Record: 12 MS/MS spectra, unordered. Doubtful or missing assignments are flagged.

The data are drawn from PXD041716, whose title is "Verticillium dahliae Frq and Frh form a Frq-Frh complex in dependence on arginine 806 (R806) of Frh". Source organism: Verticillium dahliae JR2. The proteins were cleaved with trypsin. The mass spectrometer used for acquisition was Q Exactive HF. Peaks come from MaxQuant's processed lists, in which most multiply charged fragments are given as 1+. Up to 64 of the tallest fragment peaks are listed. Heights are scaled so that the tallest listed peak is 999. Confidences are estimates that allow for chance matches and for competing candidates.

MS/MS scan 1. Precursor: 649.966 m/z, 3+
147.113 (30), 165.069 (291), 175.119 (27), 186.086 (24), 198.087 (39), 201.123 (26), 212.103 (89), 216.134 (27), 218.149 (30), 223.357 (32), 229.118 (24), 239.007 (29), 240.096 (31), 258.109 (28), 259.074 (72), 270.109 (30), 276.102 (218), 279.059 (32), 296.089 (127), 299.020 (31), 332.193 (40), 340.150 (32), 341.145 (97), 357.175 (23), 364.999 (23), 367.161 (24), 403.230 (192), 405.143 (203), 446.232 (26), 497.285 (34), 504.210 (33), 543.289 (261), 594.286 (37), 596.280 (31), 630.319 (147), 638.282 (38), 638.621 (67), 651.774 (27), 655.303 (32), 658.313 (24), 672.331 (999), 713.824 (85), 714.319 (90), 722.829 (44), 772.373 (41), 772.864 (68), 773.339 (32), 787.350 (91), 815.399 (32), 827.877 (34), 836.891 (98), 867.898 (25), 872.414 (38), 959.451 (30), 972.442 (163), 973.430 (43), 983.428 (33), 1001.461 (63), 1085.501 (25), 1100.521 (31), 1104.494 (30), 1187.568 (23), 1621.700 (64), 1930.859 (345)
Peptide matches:
1. M[Oxidation]QEVEQSKGQDPGDANAK 90%
Modified residues: oxidation on M1 | Elemental formula: C77H126N24O33S | Measured neutral mass: 1946.876 Da
Assigned peaks: y1 147.113 | internal GQ 186.086 | y2-NH3 201.123 | b2-CH4SO 212.103 | internal SK 216.134 | y2 218.149 | internal EV 229.118 | internal QE-H2O 240.096 | internal QE 258.109 | b2-NH3 259.074 | internal DPG 270.109 | b2 276.102 | y3 332.193 | b3-CH4SO 341.145 | internal QEV 357.175 | y4 403.230 | b3 405.143 | b4 504.210 | y12^2 594.286 | y7-NH3 655.303 | y13^2 658.313 | y7 672.331 | y14-H2O^2 713.824 | y14-NH3^2 714.319 | y14^2 722.829 | y15^2 772.373 | b14^2 773.339 | y8 787.350 | y16-H2O^2 827.877 | y16^2 836.891 | y10 972.442 | y11 1100.521 | y12 1187.568

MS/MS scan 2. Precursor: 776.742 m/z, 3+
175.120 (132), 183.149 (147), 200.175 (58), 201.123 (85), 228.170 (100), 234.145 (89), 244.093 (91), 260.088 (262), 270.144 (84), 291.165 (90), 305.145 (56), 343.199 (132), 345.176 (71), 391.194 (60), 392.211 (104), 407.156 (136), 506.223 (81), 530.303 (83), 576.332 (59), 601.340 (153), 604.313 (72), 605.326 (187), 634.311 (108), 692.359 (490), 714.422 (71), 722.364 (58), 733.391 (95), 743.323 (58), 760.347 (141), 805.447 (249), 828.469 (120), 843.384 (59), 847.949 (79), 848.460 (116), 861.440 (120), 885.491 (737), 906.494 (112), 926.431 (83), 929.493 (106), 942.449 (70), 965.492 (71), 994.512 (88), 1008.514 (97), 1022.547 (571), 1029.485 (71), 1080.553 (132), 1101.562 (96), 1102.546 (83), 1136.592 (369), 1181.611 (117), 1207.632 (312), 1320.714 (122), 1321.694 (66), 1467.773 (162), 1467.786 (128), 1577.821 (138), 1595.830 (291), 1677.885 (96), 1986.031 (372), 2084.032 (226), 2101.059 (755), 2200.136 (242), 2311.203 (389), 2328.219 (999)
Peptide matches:
1. KVDGAYVQFLANHGNLAQNIR 99%
Modified residues: none | Elemental formula: C103H162N32O30 | Organism: Verticillium dahliae | Measured neutral mass: 2327.204 Da
Assigned peaks: y1 175.120 | a2 200.175 | b2 228.170 | internal DGA 244.093 | b3 343.199 | internal DGAY 407.156 | y4 530.303 | y5 601.340 | y11^2 604.313 | b6 634.311 | y6 714.422 | b13^2 722.364 | b7 733.391 | y7 828.469 | y15^2 847.949 | b8 861.440 | y8 885.491 | y16^2 929.493 | b9 1008.514 | y9 1022.547 | y10 1136.592 | y11 1207.632 | y12 1320.714 | y13 1467.786 | y14 1595.830 | y15-NH3 1677.885 | y18 1986.031 | y19-NH3 2084.032 | y19 2101.059 | y20 2200.136 | prec 2328.219

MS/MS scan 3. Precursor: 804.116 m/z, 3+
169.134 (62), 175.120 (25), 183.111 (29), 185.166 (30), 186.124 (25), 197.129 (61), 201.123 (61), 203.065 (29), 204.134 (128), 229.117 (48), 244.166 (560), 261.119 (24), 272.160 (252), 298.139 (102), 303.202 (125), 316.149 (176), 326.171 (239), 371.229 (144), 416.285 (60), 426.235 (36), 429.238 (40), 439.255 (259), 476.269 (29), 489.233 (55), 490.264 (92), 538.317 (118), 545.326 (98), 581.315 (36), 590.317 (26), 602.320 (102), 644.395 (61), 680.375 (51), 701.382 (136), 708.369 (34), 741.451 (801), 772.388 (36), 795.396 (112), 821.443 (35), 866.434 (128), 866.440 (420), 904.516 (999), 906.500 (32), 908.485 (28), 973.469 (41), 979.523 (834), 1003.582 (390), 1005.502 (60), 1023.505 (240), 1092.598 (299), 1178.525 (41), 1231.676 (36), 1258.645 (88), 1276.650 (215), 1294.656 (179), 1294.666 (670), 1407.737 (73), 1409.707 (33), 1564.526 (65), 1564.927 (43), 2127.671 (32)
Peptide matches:
1. [Carbamidomethyl]-TLTAVHDAILSDLVYPVEIVGK 55%
Measured neutral mass: 2409.326 Da
Assigned peaks: internal PV-CO 169.134 | internal LS-H2O 183.111 | y2-H2O 186.124 | internal PV 197.129 | internal LS 201.123 | internal SD 203.065 | y2 204.134 | internal DL 229.117 | a2 244.166 | b2 272.160 | internal LSD-H2O 298.139 | y3 303.202 | internal LSD 316.149 | internal PVE 326.171 | y7^2 371.229 | y4 416.285 | b4-H2O 426.235 | internal PVEI 439.255 | internal YPVE 489.233 | b9^2 490.264 | y5 545.326 | b11-H2O^2 581.315 | b11^2 590.317 | y6 644.395 | b6 680.375 | y7 741.451 | b7 795.396 | b8 866.434 | y8 904.516 | b9 979.523 | y9 1003.582 | b10 1092.598 | y11 1231.676 | b12-H2O 1276.650 | b12 1294.666 | b13 1407.737

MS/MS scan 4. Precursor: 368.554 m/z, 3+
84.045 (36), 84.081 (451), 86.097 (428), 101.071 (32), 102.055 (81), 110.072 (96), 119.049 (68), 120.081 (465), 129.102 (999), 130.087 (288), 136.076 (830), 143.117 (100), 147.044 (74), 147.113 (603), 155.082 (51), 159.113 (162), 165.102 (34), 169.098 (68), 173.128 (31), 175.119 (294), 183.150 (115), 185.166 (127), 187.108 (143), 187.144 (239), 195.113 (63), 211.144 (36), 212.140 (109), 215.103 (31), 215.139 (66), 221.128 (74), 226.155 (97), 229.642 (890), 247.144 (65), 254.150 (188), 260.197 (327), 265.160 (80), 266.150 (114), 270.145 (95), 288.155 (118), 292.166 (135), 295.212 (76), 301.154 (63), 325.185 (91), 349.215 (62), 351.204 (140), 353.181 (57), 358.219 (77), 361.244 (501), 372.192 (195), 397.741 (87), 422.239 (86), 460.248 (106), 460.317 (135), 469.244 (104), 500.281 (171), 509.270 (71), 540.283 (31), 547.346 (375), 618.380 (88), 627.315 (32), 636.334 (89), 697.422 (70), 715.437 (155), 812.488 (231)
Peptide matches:
1. YKPPASVTLK 99%
Modified residues: none | Elemental formula: C52H86N12O14 | Measured neutral mass: 1102.640 Da
Assigned peaks: immonium K-NH3 84.081 | immonium L/I 86.097 | y1-H2O 129.102 | y1-NH3 130.087 | immonium Y 136.076 | y1 147.113 | internal SV-CO 159.113 | internal PA 169.098 | internal SV 187.108 | internal TL-CO 187.144 | b3^2 195.113 | internal TL 215.139 | internal KP 226.155 | y2 260.197 | internal PPA 266.150 | internal SVT-H2O 270.145 | internal SVT 288.155 | b2 292.166 | y7-H2O^2 349.215 | internal PPAS 353.181 | y7^2 358.219 | y3 361.244 | b3-NH3 372.192 | y8-H2O^2 397.741 | y4 460.317 | b4-NH3 469.244 | b5-NH3 540.283 | y5 547.346 | y6 618.380 | b6-NH3 627.315 | y7-H2O 697.422 | y7 715.437 | y8 812.488

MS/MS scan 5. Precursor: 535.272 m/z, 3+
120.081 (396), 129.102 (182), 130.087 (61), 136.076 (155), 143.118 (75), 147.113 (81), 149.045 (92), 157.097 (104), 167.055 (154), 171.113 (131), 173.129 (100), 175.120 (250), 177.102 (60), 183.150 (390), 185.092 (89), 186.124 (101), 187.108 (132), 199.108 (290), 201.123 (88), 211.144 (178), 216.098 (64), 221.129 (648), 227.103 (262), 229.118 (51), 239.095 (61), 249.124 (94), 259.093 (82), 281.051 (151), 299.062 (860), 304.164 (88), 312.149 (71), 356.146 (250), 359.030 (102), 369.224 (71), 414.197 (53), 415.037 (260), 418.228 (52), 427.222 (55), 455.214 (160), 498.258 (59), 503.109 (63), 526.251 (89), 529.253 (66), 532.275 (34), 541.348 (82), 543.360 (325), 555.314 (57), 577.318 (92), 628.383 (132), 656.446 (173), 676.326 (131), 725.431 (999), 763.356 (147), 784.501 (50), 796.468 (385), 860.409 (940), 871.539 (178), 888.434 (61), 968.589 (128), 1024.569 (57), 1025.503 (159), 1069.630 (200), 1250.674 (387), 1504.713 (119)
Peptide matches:
1. VGFFQHDQLVEER 55%
Measured neutral mass: 1602.794 Da
Assigned peaks: immonium F 120.081 | a2 129.102 | b2 157.097 | y1 175.120 | b3 304.164 | prec-H2O^3 529.253 | y4 532.275 | y7 888.434 | y8 1025.503 | y12 1504.713

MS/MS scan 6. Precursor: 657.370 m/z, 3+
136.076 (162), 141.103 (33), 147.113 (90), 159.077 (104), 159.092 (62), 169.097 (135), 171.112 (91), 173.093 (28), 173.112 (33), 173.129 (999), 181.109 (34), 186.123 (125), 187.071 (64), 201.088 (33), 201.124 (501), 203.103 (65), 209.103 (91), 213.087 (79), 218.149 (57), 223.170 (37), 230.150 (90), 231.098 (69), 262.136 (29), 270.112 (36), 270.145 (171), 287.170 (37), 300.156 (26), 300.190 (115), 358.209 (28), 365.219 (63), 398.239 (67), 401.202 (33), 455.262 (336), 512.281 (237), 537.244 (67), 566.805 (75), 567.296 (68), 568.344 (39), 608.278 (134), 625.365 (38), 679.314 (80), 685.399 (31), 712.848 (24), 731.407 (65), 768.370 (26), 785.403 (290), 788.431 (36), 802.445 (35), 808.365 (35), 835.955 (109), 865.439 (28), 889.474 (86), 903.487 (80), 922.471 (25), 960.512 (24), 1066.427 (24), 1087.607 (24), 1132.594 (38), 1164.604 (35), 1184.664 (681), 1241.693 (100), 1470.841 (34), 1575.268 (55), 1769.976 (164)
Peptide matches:
1. TVVAETK[Carbamidomethyl]PALTAYLGPGPK 70%
Measured neutral mass: 1969.088 Da
Assigned peaks: immonium Y 136.076 | internal PA-CO 141.103 | y1 147.113 | internal PA 169.097 | internal VA 171.112 | internal TA 173.093 | a2 173.129 | internal AE 201.088 | b2 201.124 | internal ET-CO 203.103 | internal ET-H2O 213.087 | internal ET 231.098 | internal TK[Carbamidomethyl] 287.170 | internal VAE 300.156 | b3 300.190 | y4 398.239 | internal VAET 401.202 | y5 455.262 | y6 568.344 | y13^2 685.399 | y7 731.407 | y8 802.445 | y16^2 835.955 | y9 903.487 | y11 1087.607 | y12 1184.664 | y14 1470.841 | y17 1769.976

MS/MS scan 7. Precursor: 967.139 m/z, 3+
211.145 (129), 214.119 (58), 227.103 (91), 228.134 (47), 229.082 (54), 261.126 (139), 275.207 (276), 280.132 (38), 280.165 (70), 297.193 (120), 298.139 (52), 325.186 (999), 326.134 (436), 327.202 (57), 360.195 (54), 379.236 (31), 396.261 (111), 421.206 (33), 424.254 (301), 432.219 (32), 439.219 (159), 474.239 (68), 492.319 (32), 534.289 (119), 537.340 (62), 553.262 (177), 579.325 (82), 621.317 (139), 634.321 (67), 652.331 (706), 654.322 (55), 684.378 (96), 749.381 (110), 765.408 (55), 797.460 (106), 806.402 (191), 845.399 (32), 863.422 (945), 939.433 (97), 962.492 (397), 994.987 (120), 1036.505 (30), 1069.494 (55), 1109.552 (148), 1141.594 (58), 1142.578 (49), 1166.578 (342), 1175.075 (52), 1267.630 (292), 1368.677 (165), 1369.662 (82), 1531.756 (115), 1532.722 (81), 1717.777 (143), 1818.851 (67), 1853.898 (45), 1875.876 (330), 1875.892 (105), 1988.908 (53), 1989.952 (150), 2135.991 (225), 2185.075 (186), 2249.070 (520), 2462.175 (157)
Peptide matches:
1. [Carbamidomethyl]-GEPLNVLMIGTGEYTTGFVGGGASGSDKK 35%
2. GE[Carbamidomethyl]PLNVLMIGTGEYTTGFVGGGASGSDKK 15%
Measured neutral mass: 2898.395 Da
Assigned peaks, assuming the first: internal VGG 214.119 | y2 275.207 | internal PLN 325.186 | internal LNV 327.202 | internal PLNV 424.254 | y10^2 432.219 | y5 534.289 | internal PLNVL 537.340 | y6 621.317 | y14^2 634.321 | y8 749.381 | y9 806.402 | y10-H2O 845.399 | y10 863.422 | y11 962.492 | y21^2 994.987 | y12 1109.552 | y13 1166.578 | y14 1267.630 | b13 1368.677 | b14 1531.756 | y18 1717.777 | y19 1818.851 | y20 1875.876

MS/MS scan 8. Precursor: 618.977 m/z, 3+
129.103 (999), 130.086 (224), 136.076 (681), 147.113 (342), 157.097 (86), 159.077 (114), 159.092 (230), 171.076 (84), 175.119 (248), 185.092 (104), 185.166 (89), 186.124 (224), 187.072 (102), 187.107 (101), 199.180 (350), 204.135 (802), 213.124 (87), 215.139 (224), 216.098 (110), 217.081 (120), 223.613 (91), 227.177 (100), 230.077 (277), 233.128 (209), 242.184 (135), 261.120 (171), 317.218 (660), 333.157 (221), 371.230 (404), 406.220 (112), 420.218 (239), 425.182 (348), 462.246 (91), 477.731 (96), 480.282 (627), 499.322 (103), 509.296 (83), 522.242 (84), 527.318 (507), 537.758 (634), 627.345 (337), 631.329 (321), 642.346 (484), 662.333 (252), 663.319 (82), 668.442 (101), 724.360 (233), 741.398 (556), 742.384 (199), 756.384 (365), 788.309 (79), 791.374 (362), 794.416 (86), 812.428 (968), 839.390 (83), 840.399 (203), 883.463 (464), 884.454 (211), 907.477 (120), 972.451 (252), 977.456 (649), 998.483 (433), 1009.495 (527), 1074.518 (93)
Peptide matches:
1. KIEGVDNTDAANFYLGK 99%
Modified residues: none | Elemental formula: C82H127N21O28 | Measured neutral mass: 1853.909 Da
Assigned peaks: y1-H2O 129.103 | y1-NH3 130.086 | immonium Y 136.076 | y1 147.113 | internal GV 157.097 | internal EG-CO 159.077 | y2-H2O 186.124 | internal EG 187.072 | y2-NH3 187.107 | y2 204.135 | internal NT 216.098 | internal TD 217.081 | internal DN 230.077 | b2 242.184 | y3 317.218 | internal ANF 333.157 | b3 371.230 | b8-H2O^2 420.218 | internal NFY 425.182 | b9-H2O^2 477.731 | y4 480.282 | a5 499.322 | b5 527.318 | y5 627.345 | b6 642.346 | y6-NH3 724.360 | y6 741.398 | b7 756.384 | y7 812.428 | b8-NH3 840.399 | y8 883.463 | b9 972.451 | y9 998.483

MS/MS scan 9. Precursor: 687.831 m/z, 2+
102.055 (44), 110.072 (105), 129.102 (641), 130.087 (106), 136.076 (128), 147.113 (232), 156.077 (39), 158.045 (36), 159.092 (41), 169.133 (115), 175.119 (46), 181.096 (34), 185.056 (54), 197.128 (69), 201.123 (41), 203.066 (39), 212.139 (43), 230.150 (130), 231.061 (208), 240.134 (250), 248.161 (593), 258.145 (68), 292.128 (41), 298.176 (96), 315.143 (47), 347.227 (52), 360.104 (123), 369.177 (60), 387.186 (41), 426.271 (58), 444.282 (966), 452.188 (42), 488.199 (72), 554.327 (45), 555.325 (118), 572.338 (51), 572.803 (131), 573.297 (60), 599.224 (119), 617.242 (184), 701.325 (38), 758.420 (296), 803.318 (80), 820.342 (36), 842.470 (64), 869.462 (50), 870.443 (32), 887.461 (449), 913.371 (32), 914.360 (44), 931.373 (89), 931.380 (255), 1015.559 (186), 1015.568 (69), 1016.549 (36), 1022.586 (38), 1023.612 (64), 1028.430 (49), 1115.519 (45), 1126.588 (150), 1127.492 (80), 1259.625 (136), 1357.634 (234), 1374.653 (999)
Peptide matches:
1. N[Deamidated]DEKEWQPVTK 99%
Modified residues: deamidation on N1 | Elemental formula: C60H91N15O22 | Organism: Verticillium dahliae | Measured neutral mass: 1373.647 Da
Assigned peaks: immonium E 102.055 | y1-H2O 129.102 | y1-NH3 130.087 | y1 147.113 | immonium W 159.092 | internal PV-CO 169.133 | internal PV 197.128 | internal VT 201.123 | a2 203.066 | y2-H2O 230.150 | b2 231.061 | internal EK-H2O 240.134 | y2 248.161 | internal EK 258.145 | internal PVT 298.176 | internal WQ 315.143 | y3 347.227 | b3 360.104 | internal EKE-H2O 369.177 | internal EKE 387.186 | y4-H2O 426.271 | y4 444.282 | b4 488.199 | y5-H2O 554.327 | y5 572.338 | y9^2 572.803 | b5 617.242 | y6 758.420 | b6 803.318 | y7-NH3 870.443 | y7 887.461 | b7-H2O 913.371 | b7-NH3 914.360 | b7 931.380 | y8 1015.559 | b8 1028.430 | y9-H2O 1126.588 | b9 1127.492 | y10 1259.625 | prec 1374.653

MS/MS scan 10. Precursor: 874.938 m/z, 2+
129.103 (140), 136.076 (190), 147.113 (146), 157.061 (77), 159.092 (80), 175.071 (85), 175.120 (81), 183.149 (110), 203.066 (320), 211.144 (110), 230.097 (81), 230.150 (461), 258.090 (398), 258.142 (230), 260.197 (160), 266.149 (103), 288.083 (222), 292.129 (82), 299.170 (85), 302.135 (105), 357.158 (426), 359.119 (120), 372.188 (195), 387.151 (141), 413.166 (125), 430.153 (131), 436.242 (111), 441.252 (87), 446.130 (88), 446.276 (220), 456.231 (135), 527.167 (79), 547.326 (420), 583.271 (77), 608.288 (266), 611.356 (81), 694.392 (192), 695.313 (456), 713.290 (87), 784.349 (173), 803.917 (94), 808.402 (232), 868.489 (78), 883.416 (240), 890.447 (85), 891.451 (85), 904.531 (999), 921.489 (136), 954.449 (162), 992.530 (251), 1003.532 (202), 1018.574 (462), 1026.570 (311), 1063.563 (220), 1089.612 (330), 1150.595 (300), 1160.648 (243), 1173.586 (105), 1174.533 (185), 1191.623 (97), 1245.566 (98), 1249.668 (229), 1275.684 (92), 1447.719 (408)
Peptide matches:
1. SDVNGDAANPLFTWLK at M+1 80%
2. SDVN[Deamidated]GDAANPLFTWLK 15%
Measured neutral mass: 1747.861 Da (M+1 peak)
Assigned peaks, assuming the first: y1-H2O 129.103 | y1 147.113 | immonium W 159.092 | a2 175.071 | b2 203.066 | y2 260.197 | b3 302.135 | y3 446.276 | y4 547.326 | y5 694.392 | y7 904.531 | y8 1018.574 | y9 1089.612 | y10 1160.648 | y11 1275.684

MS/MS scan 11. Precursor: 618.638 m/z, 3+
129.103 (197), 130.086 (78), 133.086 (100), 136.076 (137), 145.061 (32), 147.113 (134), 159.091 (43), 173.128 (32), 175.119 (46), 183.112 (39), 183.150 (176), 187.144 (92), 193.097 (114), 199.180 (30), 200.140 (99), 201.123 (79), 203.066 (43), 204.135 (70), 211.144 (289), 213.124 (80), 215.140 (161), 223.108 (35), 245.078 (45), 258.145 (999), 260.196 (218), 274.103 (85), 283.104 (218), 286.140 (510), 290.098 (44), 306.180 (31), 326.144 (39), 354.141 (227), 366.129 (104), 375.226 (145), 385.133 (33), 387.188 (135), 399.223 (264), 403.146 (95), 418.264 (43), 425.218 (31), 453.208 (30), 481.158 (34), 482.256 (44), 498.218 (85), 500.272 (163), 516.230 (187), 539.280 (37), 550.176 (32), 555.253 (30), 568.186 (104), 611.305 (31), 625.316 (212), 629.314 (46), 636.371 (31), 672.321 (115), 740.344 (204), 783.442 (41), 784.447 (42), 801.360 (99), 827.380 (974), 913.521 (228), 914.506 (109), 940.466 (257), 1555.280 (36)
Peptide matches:
1. [Carbamidomethyl]-DILTGDELISDSYDLK 70%
Measured neutral mass: 1852.892 Da
Assigned peaks: y1-H2O 129.103 | y1-NH3 130.086 | immonium Y 136.076 | a1 145.061 | y1 147.113 | internal IS-CO 173.128 | internal IS-H2O 183.112 | internal LT-CO 187.144 | internal IS 201.123 | internal SD 203.066 | internal LT 215.140 | internal DE 245.078 | a2 258.145 | y2 260.196 | internal TGD 274.103 | b2 286.140 | internal SDS 290.098 | internal DSY 366.129 | y3 375.226 | internal LTGD 387.188 | b3 399.223 | internal TGDE 403.146 | internal DSYD 481.158 | b4-H2O 482.256 | b4 500.272 | b5-H2O 539.280 | y5 625.316 | b6 672.321 | y6 740.344 | b7 801.360 | y7 827.380 | y8 940.466

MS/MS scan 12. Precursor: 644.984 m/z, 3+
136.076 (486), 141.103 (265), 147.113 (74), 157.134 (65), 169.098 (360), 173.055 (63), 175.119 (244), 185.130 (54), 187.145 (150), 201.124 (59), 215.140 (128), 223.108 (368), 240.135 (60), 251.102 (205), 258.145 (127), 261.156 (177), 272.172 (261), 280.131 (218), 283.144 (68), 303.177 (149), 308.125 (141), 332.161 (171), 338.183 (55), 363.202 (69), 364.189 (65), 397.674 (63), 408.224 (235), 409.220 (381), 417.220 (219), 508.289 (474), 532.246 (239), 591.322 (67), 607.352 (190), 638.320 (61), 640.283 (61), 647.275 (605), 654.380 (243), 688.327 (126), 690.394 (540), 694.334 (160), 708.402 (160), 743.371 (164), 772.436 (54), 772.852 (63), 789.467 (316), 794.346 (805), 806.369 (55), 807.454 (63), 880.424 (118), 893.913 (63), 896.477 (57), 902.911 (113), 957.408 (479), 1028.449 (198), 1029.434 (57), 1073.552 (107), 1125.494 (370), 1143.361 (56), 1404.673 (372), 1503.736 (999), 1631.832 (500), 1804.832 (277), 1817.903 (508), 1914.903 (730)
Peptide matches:
1. DGEKVEEIVGANPPALEK with a potassium ion in place of a proton (+37.956 Da) (unlocalised) 90%
Organism: Verticillium dahliae | Measured neutral mass: 1931.930 Da
Assigned peaks: y1 147.113 | b2 173.055 | y2-H2O 258.145 | y12^2 638.320 | b12^2 640.283 | y6 654.380 | y13-NH3^2 694.334 | y14-H2O^2 743.371 | b15^2 772.852 | b17^2 893.913 | y9 896.477 | y13 1404.673 | y14 1503.736 | y15 1631.832 | y17 1817.903